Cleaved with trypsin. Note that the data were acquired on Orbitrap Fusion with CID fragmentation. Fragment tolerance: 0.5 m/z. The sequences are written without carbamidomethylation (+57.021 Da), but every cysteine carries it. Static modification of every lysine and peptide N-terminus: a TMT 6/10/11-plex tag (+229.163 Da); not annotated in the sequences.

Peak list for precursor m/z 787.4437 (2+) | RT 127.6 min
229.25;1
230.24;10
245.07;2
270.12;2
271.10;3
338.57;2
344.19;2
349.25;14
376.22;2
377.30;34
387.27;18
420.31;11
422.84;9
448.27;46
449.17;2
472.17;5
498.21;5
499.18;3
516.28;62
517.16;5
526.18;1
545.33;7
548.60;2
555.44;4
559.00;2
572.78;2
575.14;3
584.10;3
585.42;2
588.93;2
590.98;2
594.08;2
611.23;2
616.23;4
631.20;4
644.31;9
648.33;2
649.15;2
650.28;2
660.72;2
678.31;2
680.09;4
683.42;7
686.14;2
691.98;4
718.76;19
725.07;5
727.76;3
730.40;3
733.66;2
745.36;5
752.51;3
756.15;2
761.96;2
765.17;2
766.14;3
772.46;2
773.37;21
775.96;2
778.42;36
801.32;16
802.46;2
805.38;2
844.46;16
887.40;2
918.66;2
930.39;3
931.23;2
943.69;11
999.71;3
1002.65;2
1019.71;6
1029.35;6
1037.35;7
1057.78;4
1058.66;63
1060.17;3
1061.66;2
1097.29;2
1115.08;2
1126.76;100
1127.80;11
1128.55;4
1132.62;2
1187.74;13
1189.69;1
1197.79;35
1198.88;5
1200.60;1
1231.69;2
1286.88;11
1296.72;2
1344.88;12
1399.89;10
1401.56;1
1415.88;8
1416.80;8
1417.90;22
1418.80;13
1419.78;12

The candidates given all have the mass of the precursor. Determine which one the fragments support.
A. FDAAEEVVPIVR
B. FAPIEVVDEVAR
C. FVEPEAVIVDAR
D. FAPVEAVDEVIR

D; FAPVEAVDEVIR. Matched b and y fragment ions: 5 for A, 9 for B, 4 for C and 20 for D.

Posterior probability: 99%
Interpreted peaks: 349.25 is a1; 377.30 is b1; 387.27 is y3; 420.31 is a2; 448.27 is b2; 449.17 is b2 M+1; 516.28 is y4; 517.16 is y4 M+1; 545.33 is b3; 644.31 is b4; 730.40 is y6; 745.36 is a5; 773.37 is b5; 778.42 is precursor-H2O(2+); 801.32 is y7; 802.46 is y7 M+1; 844.46 is b6; 943.69 is b7; 1058.66 is b8; 1126.76 is y10; 1127.80 is y10 M+1; 1187.74 is b9; 1197.79 is y11; 1198.88 is y11 M+1; 1286.88 is b10; 1399.89 is b11